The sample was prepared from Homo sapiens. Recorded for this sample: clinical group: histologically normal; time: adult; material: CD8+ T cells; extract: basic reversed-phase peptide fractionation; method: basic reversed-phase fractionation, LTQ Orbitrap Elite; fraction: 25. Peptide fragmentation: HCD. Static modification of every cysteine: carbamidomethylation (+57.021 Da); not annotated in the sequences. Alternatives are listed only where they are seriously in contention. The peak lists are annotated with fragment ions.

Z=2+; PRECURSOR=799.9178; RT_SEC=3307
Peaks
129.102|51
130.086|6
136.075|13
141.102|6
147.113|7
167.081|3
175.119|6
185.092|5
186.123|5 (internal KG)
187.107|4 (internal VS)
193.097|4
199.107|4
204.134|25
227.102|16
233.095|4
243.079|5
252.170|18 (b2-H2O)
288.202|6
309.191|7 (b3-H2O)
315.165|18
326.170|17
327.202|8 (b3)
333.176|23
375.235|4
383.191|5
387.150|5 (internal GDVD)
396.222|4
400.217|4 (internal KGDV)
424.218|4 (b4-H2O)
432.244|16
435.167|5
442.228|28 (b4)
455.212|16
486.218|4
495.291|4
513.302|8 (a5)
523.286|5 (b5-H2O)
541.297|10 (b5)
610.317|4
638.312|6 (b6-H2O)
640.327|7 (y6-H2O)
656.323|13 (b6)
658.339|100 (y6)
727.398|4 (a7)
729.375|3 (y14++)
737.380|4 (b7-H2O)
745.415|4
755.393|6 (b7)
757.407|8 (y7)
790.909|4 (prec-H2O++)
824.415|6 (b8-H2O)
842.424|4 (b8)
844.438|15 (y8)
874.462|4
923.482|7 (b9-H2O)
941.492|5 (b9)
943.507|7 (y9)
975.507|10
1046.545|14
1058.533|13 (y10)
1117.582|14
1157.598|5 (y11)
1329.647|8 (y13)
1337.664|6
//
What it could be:
* [+42.0106]-VKGDVDVSVPKVEGE (prob. 99%)
Modifications: acetylation on the N-terminus
Theoretical neutral mass: 1597.8199 Da
Precursor mass error: +0.7 ppm
Matched intensity: 50%
Species: Homo sapiens
Neutral mass: 1597.821 Da
Residues the ladder does not order: P10-E15